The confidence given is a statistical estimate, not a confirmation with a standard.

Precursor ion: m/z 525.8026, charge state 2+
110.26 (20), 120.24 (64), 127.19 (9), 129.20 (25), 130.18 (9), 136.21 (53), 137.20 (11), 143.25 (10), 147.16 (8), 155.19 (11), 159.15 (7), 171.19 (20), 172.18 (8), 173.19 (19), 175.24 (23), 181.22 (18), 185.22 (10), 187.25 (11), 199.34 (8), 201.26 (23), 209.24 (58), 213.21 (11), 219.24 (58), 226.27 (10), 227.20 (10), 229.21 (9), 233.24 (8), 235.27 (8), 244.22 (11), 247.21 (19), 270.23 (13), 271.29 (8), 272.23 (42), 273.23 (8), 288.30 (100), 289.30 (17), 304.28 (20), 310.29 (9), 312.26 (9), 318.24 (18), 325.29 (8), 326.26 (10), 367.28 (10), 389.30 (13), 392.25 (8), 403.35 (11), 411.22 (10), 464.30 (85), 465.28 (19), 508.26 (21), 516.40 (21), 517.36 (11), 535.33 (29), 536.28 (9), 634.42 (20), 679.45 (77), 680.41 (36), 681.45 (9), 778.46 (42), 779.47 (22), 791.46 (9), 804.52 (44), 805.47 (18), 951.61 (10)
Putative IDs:
#1 VFGLVAPGYK - very high
Mods: none; Elemental formula: C52H79N11O12; Calculated mass: 1049.5910 Da; Precursor mass error: -0.3 ppm; Matched intensity: 40%; Backbone bonds with an ion: 9 of 9; Species: Escherichia coli; Neutral mass: 1049.591 Da
Fragment assignments:
ion	m/z
Imm-F	120.24
y1-H2O+	129.20
Imm-Y	136.21
y1+	147.16
a2+	219.24
b2-H2O+	229.21
b2+	247.21
b3+	304.28
y2+	310.29
y3+	367.28
a4+	389.30
y4+	464.30
y4+ isotope	465.28
b5+	516.40
y5+	535.33
y5+ isotope	536.28
y6+	634.42
y8+	804.52
y8+ isotope	805.47
y9+	951.61

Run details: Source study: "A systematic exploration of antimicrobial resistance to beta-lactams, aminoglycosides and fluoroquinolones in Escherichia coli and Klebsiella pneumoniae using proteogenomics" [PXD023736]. Sample species: Escherichia coli. Sample details: material: cell pellet; medium: Mueller-Hinton II broth; time: overnight culture. Digestion enzyme: trypsin. Fragment spectra were generated by HCD and measured on Orbitrap Fusion Lumos. Fragments were measured at unit resolution, so match them within 0.5 m/z.